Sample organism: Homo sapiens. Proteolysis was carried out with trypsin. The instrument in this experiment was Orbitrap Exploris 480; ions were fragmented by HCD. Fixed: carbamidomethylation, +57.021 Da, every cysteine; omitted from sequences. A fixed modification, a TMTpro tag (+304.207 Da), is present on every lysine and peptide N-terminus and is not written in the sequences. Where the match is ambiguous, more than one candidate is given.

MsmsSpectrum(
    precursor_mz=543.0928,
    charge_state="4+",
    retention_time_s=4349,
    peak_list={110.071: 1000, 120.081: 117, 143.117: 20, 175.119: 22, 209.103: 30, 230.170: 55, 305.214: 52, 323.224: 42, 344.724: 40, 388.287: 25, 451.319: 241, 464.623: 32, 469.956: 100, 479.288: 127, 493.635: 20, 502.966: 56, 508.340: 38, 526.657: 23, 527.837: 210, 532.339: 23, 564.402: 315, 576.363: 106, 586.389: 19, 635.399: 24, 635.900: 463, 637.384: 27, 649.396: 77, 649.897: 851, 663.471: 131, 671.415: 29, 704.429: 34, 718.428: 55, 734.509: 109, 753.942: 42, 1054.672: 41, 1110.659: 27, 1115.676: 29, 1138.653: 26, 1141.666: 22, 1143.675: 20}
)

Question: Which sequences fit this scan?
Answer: QVRPIVGPFHAVLK [confident]

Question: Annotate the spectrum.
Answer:
ion	m/z
y1+	451.319
y2+	564.402
y3+	663.471
y4+	734.509
b2+	532.339
b3++	344.724
b7+	1054.672
b7++	527.837
b8++	576.363
b9++	649.897
b10++	718.428
b10+++	479.288
b11++	753.942
b11+++	502.966
b3-NH3+	671.415
int. HA	209.103
imm. H	110.071
imm. F	120.081
intact tag	305.214